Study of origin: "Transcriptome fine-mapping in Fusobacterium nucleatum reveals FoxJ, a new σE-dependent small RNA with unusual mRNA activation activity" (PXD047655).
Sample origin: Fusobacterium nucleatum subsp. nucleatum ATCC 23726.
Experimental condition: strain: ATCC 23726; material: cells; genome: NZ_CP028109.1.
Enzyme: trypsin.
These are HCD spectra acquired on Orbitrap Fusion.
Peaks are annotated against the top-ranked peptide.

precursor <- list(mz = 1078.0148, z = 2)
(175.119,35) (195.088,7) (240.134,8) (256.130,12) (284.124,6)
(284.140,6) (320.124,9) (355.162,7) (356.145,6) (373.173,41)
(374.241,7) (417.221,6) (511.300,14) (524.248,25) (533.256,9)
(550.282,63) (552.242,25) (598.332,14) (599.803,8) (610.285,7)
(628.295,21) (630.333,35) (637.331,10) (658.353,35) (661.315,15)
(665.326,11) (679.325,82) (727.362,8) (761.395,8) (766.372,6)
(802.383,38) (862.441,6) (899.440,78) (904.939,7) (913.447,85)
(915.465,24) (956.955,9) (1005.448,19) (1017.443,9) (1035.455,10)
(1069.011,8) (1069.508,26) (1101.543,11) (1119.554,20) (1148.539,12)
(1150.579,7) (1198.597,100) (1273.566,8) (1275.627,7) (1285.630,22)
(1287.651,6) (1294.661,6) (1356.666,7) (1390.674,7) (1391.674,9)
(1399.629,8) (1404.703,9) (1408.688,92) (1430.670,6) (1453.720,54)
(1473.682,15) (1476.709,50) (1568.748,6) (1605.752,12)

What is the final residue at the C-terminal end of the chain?
Arginine, i.e. R.

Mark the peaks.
{"175.12": "y1", "524.25": "a5", "533.26": "y4-NH3", "550.28": "y4", "552.24": "b5", "637.33": "a6", "661.32": "y5-H2O", "665.33": "b6", "679.33": "y5", "766.37": "b7", "899.44": "y15 2+", "956.96": "y16 2+", "1005.45": "y8", "1069.01": "p-H2O 2+", "1069.51": "p-NH3 2+", "1150.58": "b10", "1273.57": "y10-NH3", "1473.68": "y12-NH3", "1476.71": "b13", "1605.75": "b14"}

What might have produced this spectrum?
LEDGHITVERPNDEPFMR
Confidence: high, 99%
Lower-ranked matches: none

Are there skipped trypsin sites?
None were missed.